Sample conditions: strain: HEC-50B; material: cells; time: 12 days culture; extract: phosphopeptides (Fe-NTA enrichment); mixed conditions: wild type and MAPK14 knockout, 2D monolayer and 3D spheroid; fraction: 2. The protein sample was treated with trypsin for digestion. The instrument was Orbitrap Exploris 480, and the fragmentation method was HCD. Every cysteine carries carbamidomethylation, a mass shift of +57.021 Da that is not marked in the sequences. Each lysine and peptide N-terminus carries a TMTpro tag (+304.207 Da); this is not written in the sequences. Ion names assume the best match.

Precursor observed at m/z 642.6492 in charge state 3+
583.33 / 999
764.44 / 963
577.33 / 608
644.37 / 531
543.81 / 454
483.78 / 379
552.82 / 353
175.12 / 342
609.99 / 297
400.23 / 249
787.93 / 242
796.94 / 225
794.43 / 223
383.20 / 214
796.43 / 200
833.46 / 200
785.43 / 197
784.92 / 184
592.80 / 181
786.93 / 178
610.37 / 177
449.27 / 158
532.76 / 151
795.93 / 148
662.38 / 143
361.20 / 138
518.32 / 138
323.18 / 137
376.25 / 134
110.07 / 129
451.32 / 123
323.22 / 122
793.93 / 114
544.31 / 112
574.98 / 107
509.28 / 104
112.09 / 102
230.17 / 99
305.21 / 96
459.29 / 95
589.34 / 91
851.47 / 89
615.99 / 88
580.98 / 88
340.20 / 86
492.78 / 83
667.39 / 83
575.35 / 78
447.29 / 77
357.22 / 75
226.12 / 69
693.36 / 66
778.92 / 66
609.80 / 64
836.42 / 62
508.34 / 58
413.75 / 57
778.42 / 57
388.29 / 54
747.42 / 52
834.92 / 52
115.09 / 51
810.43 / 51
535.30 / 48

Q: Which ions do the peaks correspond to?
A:
y1 175.12
y4 400.23
y7 667.39
y8 764.44
y11++ 592.80
b1 376.25
b2 447.29
b3 518.32
b4 575.35
y4-NH3 383.20
y8-NH3 747.42
y9-H3PO4 833.46
y11-H3PO4++ 543.81
b5-H3PO4 644.37
b7-H3PO4++ 449.27
b8-H3PO4++ 532.76
b10-H3PO4++ 609.80
prec-H3PO4+++ 609.99
internal PGA 226.12
imm R-NH3 112.09
whole tag 305.21

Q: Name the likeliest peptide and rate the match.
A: AAAGS(+79.97)PRS(+79.97)PGPLPGAR 99%